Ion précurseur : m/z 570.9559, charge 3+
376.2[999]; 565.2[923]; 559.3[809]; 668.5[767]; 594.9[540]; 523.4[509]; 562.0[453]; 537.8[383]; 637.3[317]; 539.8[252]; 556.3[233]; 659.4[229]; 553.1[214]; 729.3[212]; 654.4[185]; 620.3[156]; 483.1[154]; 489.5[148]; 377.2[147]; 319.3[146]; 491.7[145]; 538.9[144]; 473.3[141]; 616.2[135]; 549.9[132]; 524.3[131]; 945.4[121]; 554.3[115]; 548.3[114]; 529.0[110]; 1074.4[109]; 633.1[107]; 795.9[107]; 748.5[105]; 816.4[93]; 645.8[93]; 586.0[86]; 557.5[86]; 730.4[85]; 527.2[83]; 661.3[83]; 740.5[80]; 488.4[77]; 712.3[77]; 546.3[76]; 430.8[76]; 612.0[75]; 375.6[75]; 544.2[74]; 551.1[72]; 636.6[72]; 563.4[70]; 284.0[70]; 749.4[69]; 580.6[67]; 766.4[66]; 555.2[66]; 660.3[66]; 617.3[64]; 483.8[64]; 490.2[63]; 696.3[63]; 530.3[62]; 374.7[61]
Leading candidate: YSHEVLSEENFK[TMT6plex] [confident]
Mods: a TMT 6/10/11-plex tag on K12
Formula: C74[13C]4H116N17[15N]O25
Matched intensity: 56%
Cleavages seen: 7 of 11
Taxon: Homo sapiens
Fragment annotation: 319.3: y3^2+ | 376.2: y1 | 377.2: y1 iso1 | 473.3: b8^2+ | 491.7: y6^2+ | 523.4: y2 | 524.3: y2 iso1 | 537.8: b9^2+ | 548.3: y7^2+ | 565.2: precursor-18^3+ | 594.9: b10^2+ | 616.2: b5 | 617.3: b5 iso1 | 620.3: y3-17 | 637.3: y3 | 659.4: b11-18^2+ | 668.5: b11^2+ | 729.3: b6 | 730.4: b6 iso1 | 766.4: y4 | 816.4: b7 | 945.4: b8 | 1074.4: b9

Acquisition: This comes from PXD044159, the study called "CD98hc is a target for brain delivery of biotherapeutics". The sample derives from Homo sapiens. The digest was prepared with trypsin. Acquired on Orbitrap Fusion with CID. Fragment masses are of low resolution, good to about 0.5 m/z.